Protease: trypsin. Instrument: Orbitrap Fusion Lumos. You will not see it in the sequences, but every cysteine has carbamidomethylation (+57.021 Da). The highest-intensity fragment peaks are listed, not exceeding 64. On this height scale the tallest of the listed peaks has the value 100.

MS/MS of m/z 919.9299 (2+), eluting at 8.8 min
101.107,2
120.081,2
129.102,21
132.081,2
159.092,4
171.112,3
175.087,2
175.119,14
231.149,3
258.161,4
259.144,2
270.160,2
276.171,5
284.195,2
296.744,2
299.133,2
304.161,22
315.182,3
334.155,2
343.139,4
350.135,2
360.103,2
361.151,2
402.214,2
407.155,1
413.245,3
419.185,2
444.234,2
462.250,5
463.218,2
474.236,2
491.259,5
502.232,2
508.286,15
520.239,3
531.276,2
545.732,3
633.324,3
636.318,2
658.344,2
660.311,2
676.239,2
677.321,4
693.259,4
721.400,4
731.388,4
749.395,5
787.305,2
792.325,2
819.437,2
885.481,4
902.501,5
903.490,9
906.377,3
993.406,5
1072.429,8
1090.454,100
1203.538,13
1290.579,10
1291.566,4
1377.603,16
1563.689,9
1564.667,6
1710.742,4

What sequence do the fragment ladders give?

A neutral mass of 1837.845 Da follows from the precursor at m/z 919.9299 with charge 2+.

From a start of water plus a proton (19.018), the y ions read from the C-terminal end:
y1 175.119: +156.101 = R
y2 304.161: +129.042 = E
y3 419.185: +115.024 = D
y5 693.259: +274.074 = maybe C(+57.02) + N; order not shown
y6 792.325: +99.066 = V
y7 906.377: +114.052 = N
y8 993.406: +87.029 = S
y9 1090.454: +97.048 = P
y10 1203.538: +113.084 = L/I
y11 1290.579: +87.041 = S
y12 1377.603: +87.024 = S
y13 1563.689: +186.086 = W
y14 1710.742: +147.053 = F
From the last y ion up to MH+: 128.11 = K

With a proton (1.007) as the starting point, the b ladder from the N-terminus reads:
b2 276.171: +275.164 = maybe F + K; order not shown
b3 462.250: +186.079 = W
b5 636.318: +174.068 = possibly S + S
b6 749.395: +113.077 = L/I

Together the steps give KFWSSLPSNV[274.074]DER, with each open stretch written as its mass. L is written for L/I.

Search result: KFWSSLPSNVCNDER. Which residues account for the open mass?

274.074 = C[+57.0215]N (calculated 274.074)
Calculated mass 1837.842 Da; observed 1837.845 Da.

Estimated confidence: very strong
Annotated peaks: 175.119 y1; 304.161 y2; 419.185 y3; 693.259 y5; 792.325 y6; 906.377 y7; 993.406 y8; 1090.454 y9; 545.732 y9^2; 1203.538 y10; 1290.579 y11; 1377.603 y12; 1563.689 y13; 1710.742 y14; 276.171 b2; 462.250 b3; 636.318 b5; 749.395 b6; 676.239 y5-17; 1072.429 y9-18; 258.161 b2-18; 259.144 b2-17; 444.234 b3-18; 531.276 b4-18; 731.388 b6-18; 101.107 a1; 721.400 a6; 299.133 internal PSN; 334.155 internal FW; 343.139 internal WSS-18; 361.151 internal WSS; 474.236 internal WSSL; 120.081 imm F; 159.092 imm W